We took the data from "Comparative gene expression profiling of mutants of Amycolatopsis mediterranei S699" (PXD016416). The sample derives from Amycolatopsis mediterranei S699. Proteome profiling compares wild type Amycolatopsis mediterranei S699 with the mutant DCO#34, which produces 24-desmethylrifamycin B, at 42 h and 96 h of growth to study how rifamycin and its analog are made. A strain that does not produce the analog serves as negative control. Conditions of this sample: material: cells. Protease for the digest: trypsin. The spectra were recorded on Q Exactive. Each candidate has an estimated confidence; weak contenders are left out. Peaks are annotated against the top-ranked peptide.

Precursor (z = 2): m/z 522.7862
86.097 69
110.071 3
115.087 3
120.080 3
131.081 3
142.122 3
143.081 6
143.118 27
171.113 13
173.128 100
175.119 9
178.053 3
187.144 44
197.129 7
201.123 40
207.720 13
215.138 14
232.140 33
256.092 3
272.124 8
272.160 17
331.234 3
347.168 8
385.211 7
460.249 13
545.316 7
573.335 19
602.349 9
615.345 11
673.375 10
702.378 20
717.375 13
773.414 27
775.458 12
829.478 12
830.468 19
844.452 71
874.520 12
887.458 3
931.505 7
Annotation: y1 (175.119), y2 (232.140), y3 (347.168), y4 (460.249), y5 (573.335), y6 (702.378), y7 (773.414), y8 (844.452), b2 (201.123), b3 (272.160), a2 (173.128), AA-28 internal (115.087), AA internal (143.081), AAE internal (272.124), IAAE internal (385.211), immonium L/I (86.097)
Sequence: SIAAELIDGR, probability 0.99
PTMs: none
Chemical formula: C44H77N13O16
Calculated monoisotopic mass: 1043.5611 Da
Error: -3.1 ppm
Explained intensity: 64%
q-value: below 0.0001
From protein: Trk system potassium uptake protein TrkA (RAM_13270, A0A9R0U7Y0)
Observed mass: 1043.558 Da
Order taken from the database: S1-I2